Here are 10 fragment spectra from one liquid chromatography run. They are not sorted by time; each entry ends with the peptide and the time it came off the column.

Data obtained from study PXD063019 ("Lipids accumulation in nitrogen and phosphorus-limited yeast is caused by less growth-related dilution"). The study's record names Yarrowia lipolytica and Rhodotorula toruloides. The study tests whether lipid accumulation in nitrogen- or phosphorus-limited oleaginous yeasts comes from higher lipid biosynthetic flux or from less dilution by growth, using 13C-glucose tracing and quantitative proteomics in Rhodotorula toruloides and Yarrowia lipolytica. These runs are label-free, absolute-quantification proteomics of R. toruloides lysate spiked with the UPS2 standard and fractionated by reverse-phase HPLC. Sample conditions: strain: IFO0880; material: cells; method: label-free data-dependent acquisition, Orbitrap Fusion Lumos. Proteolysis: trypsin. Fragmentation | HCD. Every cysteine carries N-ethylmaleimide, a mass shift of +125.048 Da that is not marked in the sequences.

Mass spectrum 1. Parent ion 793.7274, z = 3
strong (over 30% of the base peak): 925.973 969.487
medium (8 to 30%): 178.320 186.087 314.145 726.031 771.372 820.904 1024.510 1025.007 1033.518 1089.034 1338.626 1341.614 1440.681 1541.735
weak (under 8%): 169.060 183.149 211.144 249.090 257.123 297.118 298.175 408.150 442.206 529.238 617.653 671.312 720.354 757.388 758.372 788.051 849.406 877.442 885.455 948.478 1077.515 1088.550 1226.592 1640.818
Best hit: ANQQSPIVTVDCLQNGEGPRK [0.99]
Annotated peaks: 169.060 = b2-NH3, 183.149 = int. PI-CO, 186.087 = b2, 211.144 = int. PI, 257.123 = int. QQ, 297.118 = b3-NH3, 298.175 = int. SPI, 314.145 = b3, 442.206 = b4, 529.238 = b5, 671.312 = y11++, 757.388 = y7, 771.372 = y13++, 788.051 = precursor-NH3+++, 820.904 = y14++, 877.442 = y15++, 885.455 = y8, 925.973 = y16++, 969.487 = y17++, 1024.510 = y18-H2O++, 1025.007 = y18-NH3++, 1033.518 = y18++, 1088.550 = y19-H2O++, 1089.034 = y19-NH3++, 1226.592 = y10, 1341.614 = y11, 1440.681 = y12, 1541.735 = y13, 1640.818 = y14
Elution time: 58.7 minutes

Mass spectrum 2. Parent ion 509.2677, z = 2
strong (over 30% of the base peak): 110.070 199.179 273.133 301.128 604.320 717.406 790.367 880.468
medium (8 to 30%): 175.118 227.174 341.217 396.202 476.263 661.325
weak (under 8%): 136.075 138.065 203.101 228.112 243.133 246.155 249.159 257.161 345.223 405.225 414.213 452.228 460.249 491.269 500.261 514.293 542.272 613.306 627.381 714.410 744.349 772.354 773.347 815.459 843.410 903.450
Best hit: HYIQAMVR [0.99]
Annotated peaks: 110.070 = Imm-H, 136.075 = Imm-Y, 175.118 = y1, 257.161 = y2-NH3, 273.133 = a2, 301.128 = b2, 396.202 = b3-H2O, 405.225 = y3, 414.213 = b3, 476.263 = y4, 500.261 = precursor-H2O++, 542.272 = b4, 604.320 = y5, 613.306 = b5, 717.406 = y6, 744.349 = b6, 843.410 = b7, 880.468 = y7
Another precursor seems to contribute: LLEGGSDVAR, 2+, precursor 508.77. Ions: 227.174 = b2, 246.155 = y2, 345.223 = y3, 460.249 = y4, 661.325 = y7, 790.367 = y8, 903.450 = y9
Elution time: 29.9 minutes

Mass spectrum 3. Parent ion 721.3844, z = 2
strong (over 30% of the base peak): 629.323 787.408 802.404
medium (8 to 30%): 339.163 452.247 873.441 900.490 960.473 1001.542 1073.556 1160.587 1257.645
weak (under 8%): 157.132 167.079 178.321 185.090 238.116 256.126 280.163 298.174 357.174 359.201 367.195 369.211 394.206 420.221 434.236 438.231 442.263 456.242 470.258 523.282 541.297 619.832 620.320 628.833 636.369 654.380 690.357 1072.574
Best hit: ALPSLSAPTSSAPSR [0.99]
Annotated peaks: 157.132 = a2, 167.079 = int. PS-H2O, 185.090 = int. PS, 238.116 = int. SAP-H2O, 256.126 = int. SAP, 280.163 = int. LPS-H2O, 298.174 = int. LPS, 357.174 = int. SAPT, 359.201 = y3, 369.211 = b4, 456.242 = int. PSLSA, 620.320 = y13-H2O++, 629.323 = y13++, 802.404 = y8, 873.441 = y9, 960.473 = y10, 1073.556 = y11, 1160.587 = y12, 1257.645 = y13
Elution time: 48.7 minutes

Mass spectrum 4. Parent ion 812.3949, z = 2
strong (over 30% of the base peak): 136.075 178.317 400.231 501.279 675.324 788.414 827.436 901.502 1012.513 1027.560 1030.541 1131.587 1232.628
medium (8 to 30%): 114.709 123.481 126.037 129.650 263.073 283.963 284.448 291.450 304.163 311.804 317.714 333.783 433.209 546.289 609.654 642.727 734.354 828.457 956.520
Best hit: YGGNTTEILELEER [0.99]
Annotated peaks: 136.075 = Imm-Y, 304.163 = y2, 433.209 = y3, 546.289 = y4, 675.324 = y5, 788.414 = y6, 901.502 = y7, 1012.513 = y8-H2O, 1030.541 = y8, 1131.587 = y9, 1232.628 = y10
Elution time: 59.7 minutes

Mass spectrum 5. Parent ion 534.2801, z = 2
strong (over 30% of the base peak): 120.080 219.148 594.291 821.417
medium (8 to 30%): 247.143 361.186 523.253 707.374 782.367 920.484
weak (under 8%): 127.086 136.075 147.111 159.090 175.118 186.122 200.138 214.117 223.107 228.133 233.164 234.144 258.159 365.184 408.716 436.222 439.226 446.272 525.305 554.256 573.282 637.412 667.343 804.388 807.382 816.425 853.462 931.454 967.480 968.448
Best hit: FVNLASAMSK [0.99]
Annotated peaks: 120.080 = Imm-F, 147.111 = y1, 186.122 = int. VN-CO, 200.138 = int. NL-CO, 214.117 = int. VN, 219.148 = a2, 228.133 = int. NL, 234.144 = y2, 247.143 = b2, 361.186 = b3, 365.184 = y3, 436.222 = y4, 523.253 = y5, 594.291 = y6, 707.374 = y7, 804.388 = y8-NH3, 821.417 = y8, 920.484 = y9
Elution time: 54.9 minutes

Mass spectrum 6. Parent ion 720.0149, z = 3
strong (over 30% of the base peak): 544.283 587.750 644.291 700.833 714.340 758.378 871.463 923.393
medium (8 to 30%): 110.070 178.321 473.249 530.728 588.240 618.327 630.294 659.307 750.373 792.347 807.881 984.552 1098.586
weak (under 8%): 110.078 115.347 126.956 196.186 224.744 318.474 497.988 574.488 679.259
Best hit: REDYDLMHNILVDAPNSR [0.99]
Annotated peaks: 110.070 = Imm-H, 473.249 = y4, 530.728 = b8++, 544.283 = y5, 587.750 = b9++, 618.327 = y11++, 644.291 = b10++, 659.307 = y6, 700.833 = b11++, 714.340 = precursor-NH3+++, 750.373 = b12++, 758.378 = y7, 792.347 = b6, 807.881 = b13++, 871.463 = y8, 923.393 = b7, 984.552 = y9, 1098.586 = y10
Elution time: 65.6 minutes

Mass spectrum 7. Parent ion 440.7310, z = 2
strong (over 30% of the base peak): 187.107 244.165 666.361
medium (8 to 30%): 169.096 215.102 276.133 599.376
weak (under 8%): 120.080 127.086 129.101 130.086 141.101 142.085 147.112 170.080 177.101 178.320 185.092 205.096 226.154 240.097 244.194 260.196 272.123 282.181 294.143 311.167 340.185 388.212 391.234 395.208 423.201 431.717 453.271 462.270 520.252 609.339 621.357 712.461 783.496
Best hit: DVGFAFPK [0.99]
Annotated peaks: 120.080 = Imm-F, 129.101 = y1-H2O, 130.086 = y1-NH3, 147.112 = y1, 177.101 = int. GF-CO, 187.107 = a2, 205.096 = int. GF, 215.102 = b2, 226.154 = y2-H2O, 244.165 = y2, 272.123 = b3, 276.133 = int. GFA, 391.234 = y3, 423.201 = int. GFAF, 462.270 = y4, 609.339 = y5, 666.361 = y6
Elution time: 61.4 minutes

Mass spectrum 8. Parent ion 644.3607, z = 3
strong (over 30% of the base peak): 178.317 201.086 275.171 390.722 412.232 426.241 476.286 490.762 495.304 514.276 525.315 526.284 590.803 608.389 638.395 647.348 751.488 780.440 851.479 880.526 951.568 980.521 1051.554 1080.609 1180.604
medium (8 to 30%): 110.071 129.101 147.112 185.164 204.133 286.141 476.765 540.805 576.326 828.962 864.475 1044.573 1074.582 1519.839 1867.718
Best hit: ARPAVLGDAEAELLLHAGK [0.99]
Annotated peaks: 110.071 = Imm-H, 129.101 = y1-H2O, 147.112 = y1, 201.086 = int. AE, 204.133 = y2, 275.171 = y3, 286.141 = int. LGD, 390.722 = b8++, 412.232 = y4, 426.241 = b9++, 476.286 = y9++, 490.762 = b10++, 495.304 = b5, 525.315 = y5, 526.284 = b11++, 540.805 = y10++, 576.326 = y11++, 590.803 = b12++, 608.389 = b6, 638.395 = y6, 647.348 = b13++, 751.488 = y7, 780.440 = b8, 828.962 = b16++, 851.479 = b9, 864.475 = b17++, 880.526 = y8, 951.568 = y9, 980.521 = b10, 1051.554 = b11, 1080.609 = y10, 1180.604 = b12, 1519.839 = b15
Elution time: 66.5 minutes

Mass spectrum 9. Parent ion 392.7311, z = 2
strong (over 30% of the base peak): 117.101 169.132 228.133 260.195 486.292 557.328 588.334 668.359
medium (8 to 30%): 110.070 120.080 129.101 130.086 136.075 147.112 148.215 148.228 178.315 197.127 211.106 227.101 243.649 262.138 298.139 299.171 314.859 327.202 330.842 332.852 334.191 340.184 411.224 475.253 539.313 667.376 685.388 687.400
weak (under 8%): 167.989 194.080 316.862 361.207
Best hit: VQAPELK [0.95]
Annotated peaks: 129.101 = y1-H2O, 130.086 = y1-NH3, 147.112 = y1, 211.106 = b2-NH3, 227.101 = int. PE, 228.133 = b2, 243.649 = y4++, 260.195 = y2, 298.139 = int. APE, 299.171 = b3, 334.191 = y6-H2O++, 340.184 = int. PEL, 411.224 = int. APEL, 486.292 = y4, 539.313 = y5-H2O, 557.328 = y5, 667.376 = y6-H2O, 668.359 = y6-NH3, 685.388 = y6
Elution time: 30.1 minutes

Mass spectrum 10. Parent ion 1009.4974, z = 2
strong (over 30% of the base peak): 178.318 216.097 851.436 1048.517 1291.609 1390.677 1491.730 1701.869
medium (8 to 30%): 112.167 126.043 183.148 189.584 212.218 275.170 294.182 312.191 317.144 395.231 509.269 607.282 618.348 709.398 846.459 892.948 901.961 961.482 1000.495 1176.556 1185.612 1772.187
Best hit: SQTPITVDQSDLDTLEQK [0.99]
Annotated peaks: 216.097 = b2, 275.170 = y2, 294.182 = int. TPI-H2O, 312.191 = int. TPI, 317.144 = b3, 509.269 = b5-H2O, 618.348 = y5, 709.398 = b7-H2O, 846.459 = y7, 851.436 = y15++, 892.948 = y16-H2O++, 901.961 = y16++, 961.482 = y8, 1000.495 = precursor-H2O++, 1048.517 = y9, 1176.556 = y10, 1291.609 = y11, 1390.677 = y12, 1491.730 = y13, 1701.869 = y15
Elution time: 60.5 minutes